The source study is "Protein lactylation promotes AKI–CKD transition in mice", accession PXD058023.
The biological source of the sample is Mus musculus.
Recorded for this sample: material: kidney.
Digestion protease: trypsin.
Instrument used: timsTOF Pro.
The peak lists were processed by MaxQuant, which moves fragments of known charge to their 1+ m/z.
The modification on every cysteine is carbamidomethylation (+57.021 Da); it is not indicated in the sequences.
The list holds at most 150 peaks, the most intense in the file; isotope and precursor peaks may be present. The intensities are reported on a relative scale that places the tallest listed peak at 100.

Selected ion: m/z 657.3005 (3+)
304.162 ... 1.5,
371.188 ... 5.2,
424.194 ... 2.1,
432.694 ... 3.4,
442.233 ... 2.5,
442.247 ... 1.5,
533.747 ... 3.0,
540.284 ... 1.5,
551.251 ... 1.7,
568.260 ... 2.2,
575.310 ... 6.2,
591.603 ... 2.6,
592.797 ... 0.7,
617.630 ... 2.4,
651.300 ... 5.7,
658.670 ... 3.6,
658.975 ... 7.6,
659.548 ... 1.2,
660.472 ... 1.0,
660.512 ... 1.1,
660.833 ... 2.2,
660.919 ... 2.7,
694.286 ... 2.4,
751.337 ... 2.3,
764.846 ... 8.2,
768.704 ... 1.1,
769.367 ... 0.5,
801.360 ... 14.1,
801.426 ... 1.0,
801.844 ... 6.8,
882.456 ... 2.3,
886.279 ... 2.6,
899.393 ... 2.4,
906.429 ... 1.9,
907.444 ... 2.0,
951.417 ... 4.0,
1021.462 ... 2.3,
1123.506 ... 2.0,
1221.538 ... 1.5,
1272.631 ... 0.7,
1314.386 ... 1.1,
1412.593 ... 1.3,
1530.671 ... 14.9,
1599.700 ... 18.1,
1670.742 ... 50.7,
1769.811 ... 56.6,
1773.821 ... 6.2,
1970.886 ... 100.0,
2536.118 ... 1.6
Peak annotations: y2 (304.162); b4 (371.188); b5 (442.233); b12++ (568.260); y4 (575.310); precursor-H2O+++ (651.300); b8 (751.337); y13++ (764.846); y7 (906.429); y8 (1021.462); y14 (1599.700); y15 (1670.742); y16 (1769.811)
First choice: AEVAAGDHPTDAEMK[+86.0368]GER (prob. 0.90)
Modified residues: hydroxyisobutyrylation on K15 | Matched intensity: 44% | Cleavages seen: 10 of 17 | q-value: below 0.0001 | Neutral mass: 1968.880 Da | Order taken from the database: A1-E2, G6-H8, P9-T10, E13-M14, K15-G16, E17-R18